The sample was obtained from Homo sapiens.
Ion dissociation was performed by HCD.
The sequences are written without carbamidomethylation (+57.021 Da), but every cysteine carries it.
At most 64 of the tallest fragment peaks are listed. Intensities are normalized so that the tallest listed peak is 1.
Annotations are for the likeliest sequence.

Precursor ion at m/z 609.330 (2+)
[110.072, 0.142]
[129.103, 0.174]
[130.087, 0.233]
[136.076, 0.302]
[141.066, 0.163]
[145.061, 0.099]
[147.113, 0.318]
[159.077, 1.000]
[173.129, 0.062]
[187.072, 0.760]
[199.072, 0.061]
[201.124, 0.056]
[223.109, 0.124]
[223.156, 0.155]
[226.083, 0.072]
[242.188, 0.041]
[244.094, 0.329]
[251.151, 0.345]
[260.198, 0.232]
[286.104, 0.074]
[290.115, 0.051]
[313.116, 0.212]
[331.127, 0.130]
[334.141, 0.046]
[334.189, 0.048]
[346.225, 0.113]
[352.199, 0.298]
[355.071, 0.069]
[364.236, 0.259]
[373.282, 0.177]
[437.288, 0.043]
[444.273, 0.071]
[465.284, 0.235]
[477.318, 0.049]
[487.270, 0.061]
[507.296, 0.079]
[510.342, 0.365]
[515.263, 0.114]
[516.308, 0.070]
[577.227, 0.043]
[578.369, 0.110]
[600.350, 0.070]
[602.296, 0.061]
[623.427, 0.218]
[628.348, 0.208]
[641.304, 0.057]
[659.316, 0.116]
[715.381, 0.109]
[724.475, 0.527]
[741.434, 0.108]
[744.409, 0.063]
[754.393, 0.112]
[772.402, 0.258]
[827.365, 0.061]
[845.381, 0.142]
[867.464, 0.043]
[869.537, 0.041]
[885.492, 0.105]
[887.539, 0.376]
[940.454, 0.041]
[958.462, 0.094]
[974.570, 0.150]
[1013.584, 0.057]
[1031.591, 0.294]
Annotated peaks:
- y1, 147.113
- y2, 260.198
- y3, 373.282
- y4, 510.342
- y5, 623.427
- y6, 724.475
- y7, 887.539
- y7++, 444.273
- y8, 974.570
- y9, 1031.591
- b2, 187.072
- b3, 244.094
- b4, 331.127
- b8, 845.381
- b9, 958.462
- y1-H2O, 129.103
- y1-NH3, 130.087
- y2-H2O, 242.188
- y9-H2O, 1013.584
- y9-H2O++, 507.296
- b3-H2O, 226.083
- b4-H2O, 313.116
- b6-H2O, 577.227
- b8-H2O, 827.365
- b9-H2O, 940.454
- a2, 159.077
- int(GS), 145.061
- int(LH-CO), 223.156
- int(LH), 251.151
- int(TLH-H2O), 334.189
- int(TLH), 352.199
- int(LHI), 364.236
- int(TLHI), 465.284
- int(LHII), 477.318
- int(YTLH), 515.263
- imm(H), 110.072
- imm(Y), 136.076
Rank 1: DAGSYTLHIIK
Confidence: confident, 99%
Modifications: none
Chemical formula: C55H88N14O17
Theoretical neutral mass: 1216.6452 Da
Backbone bonds with an ion: 9 of 10
Precursor neutral mass: 1216.645 Da
Residues whose order the peaks leave open: D1-A2